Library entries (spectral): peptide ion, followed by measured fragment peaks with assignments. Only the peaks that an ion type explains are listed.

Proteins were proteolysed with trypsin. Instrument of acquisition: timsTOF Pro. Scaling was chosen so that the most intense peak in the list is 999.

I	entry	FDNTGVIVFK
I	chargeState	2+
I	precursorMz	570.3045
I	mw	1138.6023
#mz	relative abundance	Annotation
235.106	173	a2
263.100	145	b2
270.178	45	internal GVI
276.168	35	y2-H2O
294.177	185	y2
369.248	67	internal GVIV
371.227	107	internal TGVI
377.151	30	b3
388.147	36	internal DNTG
393.248	164	y3
430.752	29	y8-NH3++
478.191	39	b4
506.333	186	y4
535.205	43	b5
605.398	196	y5
616.281	57	b6-H2O
617.249	35	b6-NH3
634.275	57	b6
662.423	925	y6
729.347	72	b7-H2O
745.454	46	y7-H2O
763.466	504	y7
829.392	44	b8-NH3
846.432	45	b8
859.502	70	y8-H2O
860.482	174	y8-NH3
877.509	999	y8
974.534	28	y9-H2O
975.517	286	y9-NH3
992.535	636	y9
Certainty: confident

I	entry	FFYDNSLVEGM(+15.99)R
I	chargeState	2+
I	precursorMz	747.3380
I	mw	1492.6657
#mz	relative abundance	Annotation
295.141	148	b2
311.140	48	internal FY
315.174	61	y3-CH4SO
379.175	274	y3
444.219	77	y4-CH4SO
508.216	407	y4
573.230	159	b4
600.270	170	y10++
607.283	698	y5
656.371	65	y6-CH4SO
687.272	240	b5
720.372	394	y6
743.405	92	y7-CH4SO
757.275	121	b6-NH3
774.313	100	b6
807.397	421	y7
857.439	136	y8-CH4SO
870.366	128	b7-NH3
904.407	100	y8-NH3
921.440	564	y8
968.455	33	b8-H2O
972.473	141	y9-CH4SO
1036.467	651	y9
1135.538	285	y10-CH4SO
1181.510	107	y10-H2O
1182.492	312	y10-NH3
1199.533	999	y10
1346.593	198	y11
Certainty: confident

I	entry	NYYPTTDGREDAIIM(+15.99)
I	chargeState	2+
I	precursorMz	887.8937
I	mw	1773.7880
#mz	relative abundance	Annotation
250.123	46	a2
424.154	36	b3-NH3
441.173	319	b3
458.198	26	internal DGRE
510.229	11	a4
538.226	12	b4
610.277	57	y11-H2O++
619.280	13	y11++
659.307	14	y12-NH3++
683.291	12	b12-H2O++
740.336	54	b6
748.844	83	b13++
796.856	28	b14-NH3++
855.341	14	b7
855.899	27	precursor-CH4SO++
920.434	73	y8
1035.477	16	y9
1219.547	40	y11-H2O
1312.553	15	b11
1334.618	999	y12
1383.571	98	b12
1479.705	14	y13-H2O
1480.653	24	y13-NH3
1496.678	48	b13
1497.681	531	y13
1609.722	50	b14
1774.793	236	precursor
Certainty: confident

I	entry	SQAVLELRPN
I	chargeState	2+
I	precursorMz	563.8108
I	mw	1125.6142
#mz	relative abundance	Annotation
216.097	61	b2
230.115	27	y2
269.128	11	b3-H2O
287.134	154	b3
358.210	20	a4
369.179	55	b4-NH3
386.205	74	b4
399.234	20	internal ELR
471.296	12	a5
499.297	239	b5
511.795	13	y9-NH3++
512.317	81	internal LELR
610.321	16	b6-H2O
611.316	74	y5-NH3
628.340	425	b6
723.418	12	b7-H2O
724.396	167	b7-NH3
741.422	999	b7
823.458	46	y7-NH3
840.490	604	y7
894.501	91	y8-NH3
897.516	69	b8
911.524	815	y8
1022.563	71	y9-NH3
Certainty: confident

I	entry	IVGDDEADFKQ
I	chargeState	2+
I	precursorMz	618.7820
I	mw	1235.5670
#mz	relative abundance	Annotation
387.150	32	internal VGDD
422.240	58	y3
520.244	41	y4-NH3
537.268	286	y4
610.289	80	precursor-NH3++
815.333	35	b8
852.375	86	y7
967.382	54	y8
1006.410	28	y9-H2O
1024.414	999	y9
1123.482	219	y10
Certainty: probable

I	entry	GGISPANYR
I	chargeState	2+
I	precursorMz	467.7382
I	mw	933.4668
#mz	relative abundance	Annotation
338.181	10	y2
345.662	21	y6-NH3++
452.223	37	y3
523.259	223	y4
603.287	59	y5-NH3
620.311	999	y5
690.317	38	y6-NH3
707.341	731	y6
820.433	36	y7
934.473	37	precursor
Certainty: confident